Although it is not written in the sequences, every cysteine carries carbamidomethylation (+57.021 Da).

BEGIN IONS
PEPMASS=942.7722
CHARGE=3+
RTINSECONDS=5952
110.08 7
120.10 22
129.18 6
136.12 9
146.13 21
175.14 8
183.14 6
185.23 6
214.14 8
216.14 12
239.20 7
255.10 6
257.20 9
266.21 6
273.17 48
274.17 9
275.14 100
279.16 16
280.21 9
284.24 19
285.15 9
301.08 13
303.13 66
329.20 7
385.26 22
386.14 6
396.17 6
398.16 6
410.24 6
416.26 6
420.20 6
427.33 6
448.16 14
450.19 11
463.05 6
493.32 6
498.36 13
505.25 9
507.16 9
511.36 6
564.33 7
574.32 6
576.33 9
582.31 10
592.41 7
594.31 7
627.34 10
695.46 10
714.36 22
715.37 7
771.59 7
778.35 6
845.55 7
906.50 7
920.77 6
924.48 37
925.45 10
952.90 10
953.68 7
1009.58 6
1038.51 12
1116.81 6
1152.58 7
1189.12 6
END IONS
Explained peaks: 110.08 is immonium H, 120.10 is immonium F, 129.18 is y(1)-H2O, 266.21 is y(2)-H2O, 275.14 is a(2), 284.24 is y(2), 303.13 is b(2), 385.26 is y(3), 386.14 is y(3)+i, 450.19 is b(3), 498.36 is y(4), 505.25 is b(9)^2, 507.16 is b(4), 576.33 is b(5)-H2O, 594.31 is b(5), 627.34 is y(5), 714.36 is y(6), 715.37 is y(6)+i, 845.55 is y(14)^2, 906.50 is y(8)-H2O, 924.48 is y(8), 925.45 is y(8)+i, 952.90 is y(16)^2, 1038.51 is y(9), 1152.58 is y(10), 1189.12 is y(21)^2
First choice: [Delta:H(2)C(2)]-EFFGSSQLSQFM[Oxidation]DQNNPLSEITHK, probability 90%
Mods: an acetaldehyde adduct on the N-terminus and oxidation on M12
Error: -0.7 ppm
Explained intensity: 56%

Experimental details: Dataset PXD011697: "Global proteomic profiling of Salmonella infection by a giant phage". Species of origin: Salmonella phage SPN3US. Conditions of this sample: material: cells; medium: M9CA medium with glucose. The proteins underwent trypsin digestion. MS instrument: Orbitrap Fusion Lumos. Fragment m/z values are accurate only to about 0.5.